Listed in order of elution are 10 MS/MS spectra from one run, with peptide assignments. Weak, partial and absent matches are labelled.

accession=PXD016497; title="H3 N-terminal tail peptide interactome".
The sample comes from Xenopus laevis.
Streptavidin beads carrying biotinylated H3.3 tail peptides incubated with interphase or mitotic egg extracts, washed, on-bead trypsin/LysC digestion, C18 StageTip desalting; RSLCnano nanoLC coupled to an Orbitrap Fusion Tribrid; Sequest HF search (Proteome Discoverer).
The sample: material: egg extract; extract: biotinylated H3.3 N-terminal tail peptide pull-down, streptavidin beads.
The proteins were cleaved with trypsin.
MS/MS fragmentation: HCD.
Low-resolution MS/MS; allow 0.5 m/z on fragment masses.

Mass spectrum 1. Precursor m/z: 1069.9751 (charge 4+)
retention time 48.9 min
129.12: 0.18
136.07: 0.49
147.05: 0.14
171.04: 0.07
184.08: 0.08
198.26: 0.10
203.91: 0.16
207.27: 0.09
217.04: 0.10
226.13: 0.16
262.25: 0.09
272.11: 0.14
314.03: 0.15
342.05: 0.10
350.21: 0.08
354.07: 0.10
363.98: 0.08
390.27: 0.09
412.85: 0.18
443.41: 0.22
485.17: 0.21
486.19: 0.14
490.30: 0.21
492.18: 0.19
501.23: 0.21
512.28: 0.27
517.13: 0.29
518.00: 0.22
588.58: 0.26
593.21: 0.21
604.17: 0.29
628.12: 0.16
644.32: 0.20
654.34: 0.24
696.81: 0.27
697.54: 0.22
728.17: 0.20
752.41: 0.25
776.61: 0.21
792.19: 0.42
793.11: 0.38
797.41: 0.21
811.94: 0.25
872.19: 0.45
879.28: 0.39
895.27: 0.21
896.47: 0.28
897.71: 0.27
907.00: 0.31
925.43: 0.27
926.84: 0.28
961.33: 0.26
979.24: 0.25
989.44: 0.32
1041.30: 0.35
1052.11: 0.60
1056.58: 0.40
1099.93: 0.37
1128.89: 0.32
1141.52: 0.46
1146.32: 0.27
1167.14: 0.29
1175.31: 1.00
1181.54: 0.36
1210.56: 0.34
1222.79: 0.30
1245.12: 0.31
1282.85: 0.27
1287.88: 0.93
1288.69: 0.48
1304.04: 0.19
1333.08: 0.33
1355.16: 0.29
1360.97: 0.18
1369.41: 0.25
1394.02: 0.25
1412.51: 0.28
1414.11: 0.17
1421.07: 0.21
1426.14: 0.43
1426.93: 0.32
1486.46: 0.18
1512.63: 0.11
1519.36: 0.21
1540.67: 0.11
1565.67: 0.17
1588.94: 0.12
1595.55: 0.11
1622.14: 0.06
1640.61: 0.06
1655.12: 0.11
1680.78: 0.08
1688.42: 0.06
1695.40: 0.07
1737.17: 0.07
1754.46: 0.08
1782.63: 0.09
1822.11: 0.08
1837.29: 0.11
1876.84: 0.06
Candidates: {"TTDGHSSSVQASQEPQTVHLEEPQYLSEDDTSGMSPSGEK with an M+1 precursor": "85%"}
Calculated mass: 4274.8670 Da; Cleavages seen: 15 of 39; Observed mass: 4275.871 Da (M+1 peak)
Peak annotations: immonium Y = 136.07, y1 = 147.05, b5 = 512.28, y5 = 517.13, y6 = 604.17, y8 = 792.19, b9 = 872.19, y9 = 879.28, b19++ = 989.44, b22++ = 1175.31, b33+++ = 1181.54, y12 = 1210.56, b24++ = 1287.88, b25++ = 1369.41, b26++ or y14 = 1426.14, b15 = 1512.63, b16 = 1640.61, b34++ = 1837.29

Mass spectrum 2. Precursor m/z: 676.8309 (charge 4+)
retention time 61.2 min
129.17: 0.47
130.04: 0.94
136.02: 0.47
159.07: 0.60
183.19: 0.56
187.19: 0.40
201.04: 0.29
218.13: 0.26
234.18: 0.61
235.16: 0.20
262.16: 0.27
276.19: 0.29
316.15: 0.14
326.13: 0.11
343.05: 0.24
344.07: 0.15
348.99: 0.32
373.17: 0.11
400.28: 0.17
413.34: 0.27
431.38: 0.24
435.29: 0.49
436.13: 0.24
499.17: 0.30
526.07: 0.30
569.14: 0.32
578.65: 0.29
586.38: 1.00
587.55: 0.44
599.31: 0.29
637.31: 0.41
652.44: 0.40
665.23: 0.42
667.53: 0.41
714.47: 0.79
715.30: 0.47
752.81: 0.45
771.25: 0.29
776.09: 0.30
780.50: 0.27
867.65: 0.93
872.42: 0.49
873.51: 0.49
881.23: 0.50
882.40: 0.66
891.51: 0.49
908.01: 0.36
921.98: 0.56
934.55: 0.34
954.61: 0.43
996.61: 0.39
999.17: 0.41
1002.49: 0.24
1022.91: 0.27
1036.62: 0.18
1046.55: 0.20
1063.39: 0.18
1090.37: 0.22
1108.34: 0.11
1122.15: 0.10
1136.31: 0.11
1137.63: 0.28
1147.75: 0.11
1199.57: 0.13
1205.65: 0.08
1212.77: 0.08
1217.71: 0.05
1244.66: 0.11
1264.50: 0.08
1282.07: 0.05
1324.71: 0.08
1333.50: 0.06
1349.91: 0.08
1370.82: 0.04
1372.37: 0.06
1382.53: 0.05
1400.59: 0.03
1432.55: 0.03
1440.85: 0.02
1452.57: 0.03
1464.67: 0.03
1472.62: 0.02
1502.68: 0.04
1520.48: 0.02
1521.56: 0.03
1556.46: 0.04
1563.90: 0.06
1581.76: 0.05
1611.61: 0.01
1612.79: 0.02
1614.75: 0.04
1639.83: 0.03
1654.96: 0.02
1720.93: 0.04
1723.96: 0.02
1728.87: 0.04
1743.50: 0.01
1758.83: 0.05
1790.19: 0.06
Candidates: {"NFDAMKEYEAMREAGVFQSVRPK with an M+1 precursor": "99%"}
Calculated mass: 2702.2945 Da; Cleavages seen: 14 of 22; Observed mass: 2703.294 Da (M+1 peak)
Peak annotations: y1-H2O = 129.17, immonium Y = 136.02, y3++ = 201.04, a2 = 234.18, b2 = 262.16, a3 = 348.99, y3 = 400.28, y7++ = 431.38, y4 = 499.17, y14+++ = 526.07, y15+++ = 569.14, y5 = 586.38, y5 iso1 = 587.55, y6 = 714.47, y6 iso1 = 715.30, y13++ or y19+++ = 752.81, b15++ = 872.42, b16++ = 921.98, y16++ = 934.55, y17++ = 999.17, y18++ = 1063.39, b10 = 1199.57, y21-H2O++ = 1212.77, y11 = 1217.71

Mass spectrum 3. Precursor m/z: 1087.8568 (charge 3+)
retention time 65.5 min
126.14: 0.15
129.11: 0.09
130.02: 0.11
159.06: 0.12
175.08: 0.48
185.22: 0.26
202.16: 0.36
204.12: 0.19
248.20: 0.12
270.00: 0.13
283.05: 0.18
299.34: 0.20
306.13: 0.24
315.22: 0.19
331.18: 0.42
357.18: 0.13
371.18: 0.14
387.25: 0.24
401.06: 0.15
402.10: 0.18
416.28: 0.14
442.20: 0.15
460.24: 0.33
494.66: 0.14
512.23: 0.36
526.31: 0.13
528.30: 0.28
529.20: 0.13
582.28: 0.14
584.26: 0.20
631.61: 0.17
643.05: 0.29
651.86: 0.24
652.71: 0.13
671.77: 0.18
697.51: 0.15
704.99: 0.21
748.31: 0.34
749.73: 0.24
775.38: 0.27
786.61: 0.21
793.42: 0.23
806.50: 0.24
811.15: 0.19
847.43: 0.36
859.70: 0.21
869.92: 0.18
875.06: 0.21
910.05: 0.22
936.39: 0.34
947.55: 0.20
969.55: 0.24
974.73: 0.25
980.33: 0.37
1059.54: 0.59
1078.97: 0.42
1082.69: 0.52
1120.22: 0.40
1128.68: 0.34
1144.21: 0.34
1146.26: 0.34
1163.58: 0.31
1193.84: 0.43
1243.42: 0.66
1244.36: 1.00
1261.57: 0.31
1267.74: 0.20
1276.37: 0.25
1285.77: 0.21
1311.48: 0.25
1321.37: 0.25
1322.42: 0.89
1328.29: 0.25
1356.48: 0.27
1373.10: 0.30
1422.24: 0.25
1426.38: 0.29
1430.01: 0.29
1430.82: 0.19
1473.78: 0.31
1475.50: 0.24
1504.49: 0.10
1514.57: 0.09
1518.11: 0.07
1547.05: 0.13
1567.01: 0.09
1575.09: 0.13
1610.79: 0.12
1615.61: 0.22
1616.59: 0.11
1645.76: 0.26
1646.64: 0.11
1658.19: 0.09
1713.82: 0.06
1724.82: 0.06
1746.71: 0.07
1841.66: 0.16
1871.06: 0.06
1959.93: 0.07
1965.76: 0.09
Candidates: {"SNISNCGVTVEVVSN(deam)IPEDSQGAEDREALAR with an M+1 precursor": "65%", "SNISNCGVTVEVVSNIPEDSQGAEDREALAR with an M+2 precursor": "10%", "SNISNCGVTVEVVSNIPEDSQ(deam)GAEDREALAR with an M+1 precursor": "10%"}
The 1 Da shift has two readings: isotope or deamidation.
Observed mass: 3260.549 Da (M+1 peak)
Peak annotations, assuming the first: y1 = 175.08, b2 = 202.16, b3 = 315.22, b4 = 402.10, y12++ or b13++ = 651.86, b8 = 775.38, y17++ = 936.39, y18++ or b19++ = 980.33, y20++ = 1078.97, y23++ = 1243.42, y26++ = 1373.10, y27++ = 1430.01, y28++ = 1473.78

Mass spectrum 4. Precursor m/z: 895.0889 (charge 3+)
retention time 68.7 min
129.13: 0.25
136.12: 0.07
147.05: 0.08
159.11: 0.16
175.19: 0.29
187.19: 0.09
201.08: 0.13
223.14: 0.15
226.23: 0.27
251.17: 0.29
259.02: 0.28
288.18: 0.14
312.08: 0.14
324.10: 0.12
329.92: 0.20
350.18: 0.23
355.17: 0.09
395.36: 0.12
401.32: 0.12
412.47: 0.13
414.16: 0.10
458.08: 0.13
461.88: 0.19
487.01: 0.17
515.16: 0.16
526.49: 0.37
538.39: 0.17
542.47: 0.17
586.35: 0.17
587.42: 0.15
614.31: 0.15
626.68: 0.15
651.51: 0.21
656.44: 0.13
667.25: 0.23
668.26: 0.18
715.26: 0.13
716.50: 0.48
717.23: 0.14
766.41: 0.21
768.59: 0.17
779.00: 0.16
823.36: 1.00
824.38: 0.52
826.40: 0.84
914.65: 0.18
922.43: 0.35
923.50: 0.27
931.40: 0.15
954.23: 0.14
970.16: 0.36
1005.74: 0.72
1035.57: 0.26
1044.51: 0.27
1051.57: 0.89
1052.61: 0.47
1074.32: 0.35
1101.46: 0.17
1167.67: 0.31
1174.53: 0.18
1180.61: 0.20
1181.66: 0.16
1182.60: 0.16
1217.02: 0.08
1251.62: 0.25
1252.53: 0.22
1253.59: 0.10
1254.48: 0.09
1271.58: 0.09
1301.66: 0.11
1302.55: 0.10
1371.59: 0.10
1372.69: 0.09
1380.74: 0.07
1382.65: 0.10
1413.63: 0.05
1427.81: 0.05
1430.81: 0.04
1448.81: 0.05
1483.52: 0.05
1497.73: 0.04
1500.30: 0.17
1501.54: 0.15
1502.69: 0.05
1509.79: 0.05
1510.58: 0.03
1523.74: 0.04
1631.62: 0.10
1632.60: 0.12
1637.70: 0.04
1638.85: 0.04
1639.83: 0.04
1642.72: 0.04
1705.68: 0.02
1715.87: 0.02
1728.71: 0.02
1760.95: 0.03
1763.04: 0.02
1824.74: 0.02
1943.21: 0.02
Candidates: none found
Observed mass: 2682.245 Da

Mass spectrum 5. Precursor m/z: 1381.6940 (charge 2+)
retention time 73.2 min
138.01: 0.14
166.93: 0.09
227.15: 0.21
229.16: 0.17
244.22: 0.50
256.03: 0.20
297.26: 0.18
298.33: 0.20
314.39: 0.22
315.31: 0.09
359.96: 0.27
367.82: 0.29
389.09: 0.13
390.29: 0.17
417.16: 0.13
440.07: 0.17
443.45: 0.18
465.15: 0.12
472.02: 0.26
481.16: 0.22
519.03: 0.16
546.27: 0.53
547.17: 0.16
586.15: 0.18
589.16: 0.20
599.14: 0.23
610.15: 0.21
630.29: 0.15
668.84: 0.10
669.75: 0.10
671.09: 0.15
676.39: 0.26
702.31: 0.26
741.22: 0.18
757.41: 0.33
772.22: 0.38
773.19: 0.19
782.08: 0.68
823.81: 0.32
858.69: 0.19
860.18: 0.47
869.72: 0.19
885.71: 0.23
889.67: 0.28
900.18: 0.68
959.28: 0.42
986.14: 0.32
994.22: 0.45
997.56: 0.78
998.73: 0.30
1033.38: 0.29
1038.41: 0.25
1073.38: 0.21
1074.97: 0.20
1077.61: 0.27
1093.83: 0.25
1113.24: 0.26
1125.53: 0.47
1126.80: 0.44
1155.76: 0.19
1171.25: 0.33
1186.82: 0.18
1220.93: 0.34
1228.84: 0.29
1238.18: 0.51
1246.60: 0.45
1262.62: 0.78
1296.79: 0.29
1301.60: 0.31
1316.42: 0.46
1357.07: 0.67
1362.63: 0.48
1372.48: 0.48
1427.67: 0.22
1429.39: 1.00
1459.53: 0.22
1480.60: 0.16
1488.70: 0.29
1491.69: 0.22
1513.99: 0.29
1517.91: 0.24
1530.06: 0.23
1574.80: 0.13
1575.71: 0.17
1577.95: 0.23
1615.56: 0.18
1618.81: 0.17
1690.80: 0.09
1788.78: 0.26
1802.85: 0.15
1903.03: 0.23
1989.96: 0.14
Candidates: {"VGVEDASDSVNISTYVQPHTTVAMLK with an M+1 precursor": "80%"}
Observed mass: 2761.373 Da (M+1 peak)
Peak annotations: b3 = 256.03, a5 = 472.02, a7 = 630.29, b9 = 860.18, y8 = 900.18, b10 = 959.28, y9 = 997.56, y9 iso1 = 998.73, b11 = 1073.38, y10 = 1125.53, prec-H2O++ = 1372.48, y13 = 1488.70, y14 = 1575.71, y16 = 1802.85

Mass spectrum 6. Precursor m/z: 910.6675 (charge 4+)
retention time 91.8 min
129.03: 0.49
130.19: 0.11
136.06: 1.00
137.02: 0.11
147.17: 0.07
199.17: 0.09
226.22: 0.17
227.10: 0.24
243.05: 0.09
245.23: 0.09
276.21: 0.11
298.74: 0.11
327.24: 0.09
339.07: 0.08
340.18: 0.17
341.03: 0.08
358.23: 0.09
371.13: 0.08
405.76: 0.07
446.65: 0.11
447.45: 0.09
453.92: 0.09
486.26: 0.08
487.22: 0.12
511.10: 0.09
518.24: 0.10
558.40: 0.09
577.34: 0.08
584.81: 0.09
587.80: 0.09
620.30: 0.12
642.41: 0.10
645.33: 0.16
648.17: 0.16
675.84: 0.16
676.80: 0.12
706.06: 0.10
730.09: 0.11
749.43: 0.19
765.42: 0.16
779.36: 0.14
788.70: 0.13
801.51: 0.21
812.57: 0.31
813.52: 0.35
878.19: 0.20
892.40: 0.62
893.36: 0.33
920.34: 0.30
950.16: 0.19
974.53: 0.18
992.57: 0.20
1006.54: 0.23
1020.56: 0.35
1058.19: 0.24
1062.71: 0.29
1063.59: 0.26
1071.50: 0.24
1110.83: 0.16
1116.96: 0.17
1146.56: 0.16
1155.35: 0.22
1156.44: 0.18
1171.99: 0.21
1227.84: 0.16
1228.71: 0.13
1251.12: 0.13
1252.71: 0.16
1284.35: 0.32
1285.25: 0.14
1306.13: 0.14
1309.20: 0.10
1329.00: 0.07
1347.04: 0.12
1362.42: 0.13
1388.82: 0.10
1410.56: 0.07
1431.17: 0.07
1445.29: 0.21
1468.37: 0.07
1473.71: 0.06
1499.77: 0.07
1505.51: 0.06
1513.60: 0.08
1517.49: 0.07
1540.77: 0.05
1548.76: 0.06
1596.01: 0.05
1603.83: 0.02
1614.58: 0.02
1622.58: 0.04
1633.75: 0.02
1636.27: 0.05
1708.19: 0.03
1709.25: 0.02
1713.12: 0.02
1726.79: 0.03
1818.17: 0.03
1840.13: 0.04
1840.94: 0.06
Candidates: no confident match
Observed mass: 3638.641 Da

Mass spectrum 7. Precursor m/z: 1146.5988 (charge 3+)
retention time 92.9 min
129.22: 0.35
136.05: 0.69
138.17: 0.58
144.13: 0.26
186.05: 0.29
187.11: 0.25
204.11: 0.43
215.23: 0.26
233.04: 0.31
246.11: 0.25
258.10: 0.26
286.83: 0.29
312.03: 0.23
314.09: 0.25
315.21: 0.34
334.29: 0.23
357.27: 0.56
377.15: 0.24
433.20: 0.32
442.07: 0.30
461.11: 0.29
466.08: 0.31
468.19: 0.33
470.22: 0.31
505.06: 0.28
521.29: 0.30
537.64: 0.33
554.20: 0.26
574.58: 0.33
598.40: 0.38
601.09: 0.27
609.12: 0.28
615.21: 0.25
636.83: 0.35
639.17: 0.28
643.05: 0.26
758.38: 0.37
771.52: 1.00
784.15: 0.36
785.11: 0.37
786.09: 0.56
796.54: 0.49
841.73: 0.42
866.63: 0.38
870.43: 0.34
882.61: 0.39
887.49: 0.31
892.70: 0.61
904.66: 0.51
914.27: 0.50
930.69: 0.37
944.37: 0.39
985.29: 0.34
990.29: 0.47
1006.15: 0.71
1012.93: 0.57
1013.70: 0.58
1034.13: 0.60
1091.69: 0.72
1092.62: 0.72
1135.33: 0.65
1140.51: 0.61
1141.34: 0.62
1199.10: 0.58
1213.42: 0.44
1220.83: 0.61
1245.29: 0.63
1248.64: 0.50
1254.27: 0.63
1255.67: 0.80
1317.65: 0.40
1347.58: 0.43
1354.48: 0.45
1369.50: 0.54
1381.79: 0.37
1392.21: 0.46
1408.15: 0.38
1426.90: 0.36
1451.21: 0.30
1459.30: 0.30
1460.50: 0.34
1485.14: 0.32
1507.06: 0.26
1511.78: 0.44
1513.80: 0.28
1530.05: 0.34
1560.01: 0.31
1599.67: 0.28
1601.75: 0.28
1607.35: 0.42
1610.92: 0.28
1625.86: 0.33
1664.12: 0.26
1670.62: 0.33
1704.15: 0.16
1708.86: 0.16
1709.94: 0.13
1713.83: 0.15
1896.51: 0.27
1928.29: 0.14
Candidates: {"TLAAIKEQSGDVKEAASILQ(deam)ELQVETYGSMVK": "55%", "TLAAIKEQSGDVKEAASILQELQVETYGSMVK with an M+1 precursor": "15%", "TLAAIKEQSGDVKEAASILQELQ(deam)VETYGSMVK": "5%"}
Observed mass: 3436.775 Da
Peak annotations, assuming the first: immonium Y = 136.05, b2 = 215.23, y2 = 246.11, a3 = 258.10, b4 = 357.27, y3 = 377.15, b5 = 470.22, y5 = 521.29, b6 = 598.40, b15++ = 771.52, y7 = 785.11, y8 = 914.27, y27+++ = 990.29, y10 = 1141.34, b12 or b23++ = 1213.42, y23++ = 1248.64, b27++ = 1459.30, y27++ = 1485.14, a15 = 1513.80, y14 = 1625.86

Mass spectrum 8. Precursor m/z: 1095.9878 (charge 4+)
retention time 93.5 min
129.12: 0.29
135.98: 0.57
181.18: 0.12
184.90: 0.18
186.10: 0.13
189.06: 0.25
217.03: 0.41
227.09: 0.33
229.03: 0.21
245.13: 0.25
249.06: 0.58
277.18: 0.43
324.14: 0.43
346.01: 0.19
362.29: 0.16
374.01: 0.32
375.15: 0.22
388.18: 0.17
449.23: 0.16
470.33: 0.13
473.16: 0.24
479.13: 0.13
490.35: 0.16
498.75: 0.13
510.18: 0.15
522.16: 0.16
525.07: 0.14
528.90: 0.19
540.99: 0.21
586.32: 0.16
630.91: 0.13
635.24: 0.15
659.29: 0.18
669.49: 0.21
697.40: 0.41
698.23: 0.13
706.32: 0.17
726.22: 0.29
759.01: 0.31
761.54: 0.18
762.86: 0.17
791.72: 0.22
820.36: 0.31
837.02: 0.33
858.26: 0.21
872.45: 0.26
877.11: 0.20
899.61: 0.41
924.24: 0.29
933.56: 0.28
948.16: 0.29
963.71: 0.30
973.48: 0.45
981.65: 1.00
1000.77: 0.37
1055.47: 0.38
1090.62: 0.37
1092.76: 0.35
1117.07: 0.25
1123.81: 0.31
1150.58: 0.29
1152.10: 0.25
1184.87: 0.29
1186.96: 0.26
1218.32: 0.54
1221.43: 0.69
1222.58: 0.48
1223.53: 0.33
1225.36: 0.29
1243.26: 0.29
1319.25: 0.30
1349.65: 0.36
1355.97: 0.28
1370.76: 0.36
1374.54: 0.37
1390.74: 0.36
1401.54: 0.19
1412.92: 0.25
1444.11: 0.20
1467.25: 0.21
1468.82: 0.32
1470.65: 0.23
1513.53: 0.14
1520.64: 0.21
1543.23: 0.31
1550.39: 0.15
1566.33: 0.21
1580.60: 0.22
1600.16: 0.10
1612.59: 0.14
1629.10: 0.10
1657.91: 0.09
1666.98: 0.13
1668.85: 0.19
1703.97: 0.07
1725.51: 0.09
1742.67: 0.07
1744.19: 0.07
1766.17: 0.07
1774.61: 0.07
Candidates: {"DTSEEEEQLVEPVAAHGPKIEEEEQEPEPPEPFEYIDD with an M+1 precursor": "45%", "DTSEEEEQLVEPVAAHGPKIEEEEQ(deam)EPEPPEPFEYIDD": "15%"}
Observed mass: 4379.922 Da (M+1 peak)
Peak annotations, assuming the first: immonium Y = 135.98, a2 = 189.06, b2 = 217.03, y2 = 249.06, y3 = 362.29, y4 = 525.07, b7 = 820.36, b8 = 948.16, y10 = 1221.43, y10 iso1 = 1222.58, y24++ = 1412.92, b26++ = 1467.25, b28++ = 1580.60, b29++ = 1629.10

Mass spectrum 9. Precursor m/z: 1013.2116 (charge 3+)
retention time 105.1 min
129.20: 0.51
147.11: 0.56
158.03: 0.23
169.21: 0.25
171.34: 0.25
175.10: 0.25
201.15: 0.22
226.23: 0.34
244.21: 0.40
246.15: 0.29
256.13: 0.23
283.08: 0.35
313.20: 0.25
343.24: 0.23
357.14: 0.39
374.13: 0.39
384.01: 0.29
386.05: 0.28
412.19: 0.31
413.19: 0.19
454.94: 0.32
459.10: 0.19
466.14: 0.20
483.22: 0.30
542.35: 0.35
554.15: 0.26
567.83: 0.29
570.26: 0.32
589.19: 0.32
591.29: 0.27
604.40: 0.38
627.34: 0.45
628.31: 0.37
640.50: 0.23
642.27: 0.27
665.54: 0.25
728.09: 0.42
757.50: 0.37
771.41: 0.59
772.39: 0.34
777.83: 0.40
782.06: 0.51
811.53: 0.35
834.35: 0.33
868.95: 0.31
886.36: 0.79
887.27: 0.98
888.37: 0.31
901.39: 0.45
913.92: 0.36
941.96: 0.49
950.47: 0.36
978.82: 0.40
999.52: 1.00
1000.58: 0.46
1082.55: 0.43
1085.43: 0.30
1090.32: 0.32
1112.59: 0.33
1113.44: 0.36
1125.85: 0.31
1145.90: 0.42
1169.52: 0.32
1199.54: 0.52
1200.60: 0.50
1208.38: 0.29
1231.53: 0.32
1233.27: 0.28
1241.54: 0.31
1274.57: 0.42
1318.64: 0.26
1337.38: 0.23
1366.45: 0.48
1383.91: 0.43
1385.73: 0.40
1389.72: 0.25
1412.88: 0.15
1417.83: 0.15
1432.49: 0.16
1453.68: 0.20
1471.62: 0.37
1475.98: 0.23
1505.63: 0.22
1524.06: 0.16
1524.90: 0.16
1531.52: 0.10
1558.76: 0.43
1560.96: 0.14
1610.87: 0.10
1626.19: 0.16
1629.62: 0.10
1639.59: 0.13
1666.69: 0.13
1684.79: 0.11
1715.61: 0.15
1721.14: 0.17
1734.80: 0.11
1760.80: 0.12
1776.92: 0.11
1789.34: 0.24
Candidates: {"GVPASGVASIVSGLAGGVSSGQSLIN(deam)GSGPVQVK": "90%"}
Calculated mass: 3036.6091 Da; Cleavages seen: 13 of 33; Observed mass: 3036.613 Da
Peak annotations: y1 = 147.11, y2 = 246.15, y3 = 374.13, b5 = 412.19, y5 = 570.26, y6 = 627.34, y8 = 771.41, y8 iso1 = 772.39, y9 or y19++ = 886.36, y21++ = 978.82, y10 = 999.52, y10 iso1 = 1000.58, b13 = 1082.55, y11 = 1112.59, y12 = 1199.54, y12 iso1 = 1200.60, y15-H2O = 1453.68, y15 = 1471.62, y16 = 1558.76

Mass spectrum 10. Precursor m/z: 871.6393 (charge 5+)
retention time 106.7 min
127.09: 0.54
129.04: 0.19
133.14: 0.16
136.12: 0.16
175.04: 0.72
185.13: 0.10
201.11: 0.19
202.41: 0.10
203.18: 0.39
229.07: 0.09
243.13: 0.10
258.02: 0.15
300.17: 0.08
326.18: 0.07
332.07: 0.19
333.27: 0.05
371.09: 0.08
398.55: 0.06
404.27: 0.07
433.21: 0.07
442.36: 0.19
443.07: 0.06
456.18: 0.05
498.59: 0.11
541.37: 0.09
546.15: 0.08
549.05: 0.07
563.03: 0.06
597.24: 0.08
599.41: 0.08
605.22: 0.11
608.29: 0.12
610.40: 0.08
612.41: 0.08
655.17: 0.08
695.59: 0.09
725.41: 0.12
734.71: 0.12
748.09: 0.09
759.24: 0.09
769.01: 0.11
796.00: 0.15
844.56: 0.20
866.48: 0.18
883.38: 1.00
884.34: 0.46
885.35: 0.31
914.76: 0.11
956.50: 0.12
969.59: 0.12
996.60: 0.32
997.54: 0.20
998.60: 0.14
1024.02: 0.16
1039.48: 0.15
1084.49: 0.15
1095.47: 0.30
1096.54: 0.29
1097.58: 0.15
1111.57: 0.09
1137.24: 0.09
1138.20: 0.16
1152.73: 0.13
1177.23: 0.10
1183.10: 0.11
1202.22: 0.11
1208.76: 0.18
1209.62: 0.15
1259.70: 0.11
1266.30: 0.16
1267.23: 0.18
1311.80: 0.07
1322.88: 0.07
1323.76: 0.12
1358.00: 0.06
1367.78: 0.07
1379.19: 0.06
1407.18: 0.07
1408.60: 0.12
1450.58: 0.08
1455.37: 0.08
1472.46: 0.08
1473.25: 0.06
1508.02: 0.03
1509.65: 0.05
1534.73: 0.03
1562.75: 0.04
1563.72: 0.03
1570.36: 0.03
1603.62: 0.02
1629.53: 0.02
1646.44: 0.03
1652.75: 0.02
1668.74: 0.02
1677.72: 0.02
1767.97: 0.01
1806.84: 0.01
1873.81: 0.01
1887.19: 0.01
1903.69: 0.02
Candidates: {"AMEVDERPTEQYSDIGGLDKQIQELVEAIVLPMNHKEK with an M+1 precursor": "30%", "AMEVDERPTEQYSDIGGLDKQ(deam)IQELVEAIVLPMNHKEK": "15%", "AMEVDERPTEQ(deam)YSDIGGLDKQIQELVEAIVLPMNHKEK": "15%", "AMEVDERPTEQYSDIGGLDKQIQ(deam)ELVEAIVLPMNHKEK": "15%"}
Observed mass: 4353.160 Da (M+1 peak)
Peak annotations, assuming the first: y1-H2O = 129.04, immonium Y = 136.12, a2 = 175.04, b2-H2O = 185.13, b2 = 203.18, b3 = 332.07, y3 = 404.27, y7++ = 442.36, y4 = 541.37, b5 = 546.15, y5 = 655.17, b12++ = 725.41, b13++ = 769.01, y7 = 883.38, y7 iso1 = 884.34, y8 = 996.60, y8 iso1 = 997.54, y9 = 1095.47, y10 = 1208.76, y10 iso1 = 1209.62, y12 = 1408.60, y13 = 1508.02, y27++ = 1534.73